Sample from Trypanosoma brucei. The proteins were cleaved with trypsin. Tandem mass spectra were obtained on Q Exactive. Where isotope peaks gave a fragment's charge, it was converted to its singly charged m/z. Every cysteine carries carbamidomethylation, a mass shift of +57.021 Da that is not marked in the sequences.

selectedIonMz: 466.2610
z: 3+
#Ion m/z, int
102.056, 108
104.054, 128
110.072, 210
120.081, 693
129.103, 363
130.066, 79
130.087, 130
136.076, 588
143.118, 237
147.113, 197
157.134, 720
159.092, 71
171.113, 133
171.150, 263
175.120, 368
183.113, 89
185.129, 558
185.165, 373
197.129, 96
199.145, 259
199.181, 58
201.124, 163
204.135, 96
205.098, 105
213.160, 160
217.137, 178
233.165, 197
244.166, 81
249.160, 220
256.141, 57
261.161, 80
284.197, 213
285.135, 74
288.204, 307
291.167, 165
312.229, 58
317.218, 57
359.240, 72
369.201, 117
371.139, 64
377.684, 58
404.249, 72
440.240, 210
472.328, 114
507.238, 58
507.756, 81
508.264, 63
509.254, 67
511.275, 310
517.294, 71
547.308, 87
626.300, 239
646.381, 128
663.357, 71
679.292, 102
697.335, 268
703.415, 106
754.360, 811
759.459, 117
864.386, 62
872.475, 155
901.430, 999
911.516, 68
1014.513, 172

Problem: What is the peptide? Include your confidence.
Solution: ALVVIFGADAAGHR
Confidence: very strong

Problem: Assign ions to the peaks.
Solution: 175.120 [y1], 369.201 [y3], 440.240 [y4], 511.275 [y5], 256.141 [y5^2], 626.300 [y6], 697.335 [y7], 754.360 [y8], 377.684 [y8^2], 901.430 [y9], 1014.513 [y10], 507.756 [y10^2], 185.129 [b2], 284.197 [b3], 157.134 [a2], 171.150 [internal VV-CO], 185.165 [internal LV-CO], 199.145 [internal VV], 205.098 [internal FG], 213.160 [internal LV], 233.165 [internal IF-CO], 261.161 [internal IF], 312.229 [internal LVV], 110.072 [H immonium], 120.081 [F immonium]

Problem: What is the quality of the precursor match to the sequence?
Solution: Theory gives m/z 466.2614; the error is then -0.8 ppm.